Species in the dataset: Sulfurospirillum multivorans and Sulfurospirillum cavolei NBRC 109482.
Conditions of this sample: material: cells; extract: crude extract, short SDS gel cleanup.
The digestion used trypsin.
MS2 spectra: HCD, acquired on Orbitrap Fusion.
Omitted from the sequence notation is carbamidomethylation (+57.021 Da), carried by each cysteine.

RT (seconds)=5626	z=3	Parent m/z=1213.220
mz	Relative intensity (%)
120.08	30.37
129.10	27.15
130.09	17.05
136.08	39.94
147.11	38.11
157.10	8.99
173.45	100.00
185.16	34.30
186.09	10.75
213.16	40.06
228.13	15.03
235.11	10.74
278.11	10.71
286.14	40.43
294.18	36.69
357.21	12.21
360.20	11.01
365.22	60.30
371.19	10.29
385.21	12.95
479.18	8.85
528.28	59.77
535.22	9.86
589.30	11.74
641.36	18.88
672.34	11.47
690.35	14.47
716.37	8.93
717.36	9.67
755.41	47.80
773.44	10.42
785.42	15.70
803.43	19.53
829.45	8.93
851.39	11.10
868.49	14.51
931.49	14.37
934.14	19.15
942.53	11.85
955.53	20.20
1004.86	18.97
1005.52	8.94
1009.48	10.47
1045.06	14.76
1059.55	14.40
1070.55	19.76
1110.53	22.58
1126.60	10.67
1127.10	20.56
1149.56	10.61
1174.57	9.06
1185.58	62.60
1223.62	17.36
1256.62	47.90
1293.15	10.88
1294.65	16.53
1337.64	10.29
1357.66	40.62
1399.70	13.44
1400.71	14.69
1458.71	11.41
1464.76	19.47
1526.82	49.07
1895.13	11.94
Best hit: VGEVGFTLGAQDYYNSFEDSTTADDSINLYAFK, confident
Chemical formula: C163H233N37O58; Calculated monoisotopic mass: 3636.6420 Da; Explained intensity: 60%; Cleavages seen: 23 of 32; From protein: Outer membrane porin (SMUL_0636, A0AA86AJX8); Protein positions: 255-287; Organism: Sulfurospirillum multivorans
Labelled peaks:
120.08: F immonium
129.10: a(2)
130.09: y(1)-NH3
136.08: Y immonium
147.11: y(1)
157.10: b(2)
228.13: internal IN
235.11: internal SF
278.11: internal YN
286.14: b(3)
294.18: y(2)
357.21: a(4)
365.22: y(3)
385.21: b(4)
479.18: internal SFED
528.28: y(4)
589.30: b(6)
641.36: y(5)
672.34: b(7)-H2O
690.35: b(7)
755.41: y(6)
785.42: b(8)-H2O
803.43: b(8)
868.49: y(7)
931.49: b(10)
955.53: y(8)
1059.55: b(11)
1070.55: y(9)
1174.57: b(12)
1185.58: y(10)
1256.62: y(11)
1337.64: b(13)
1357.66: y(12)
1458.71: y(13)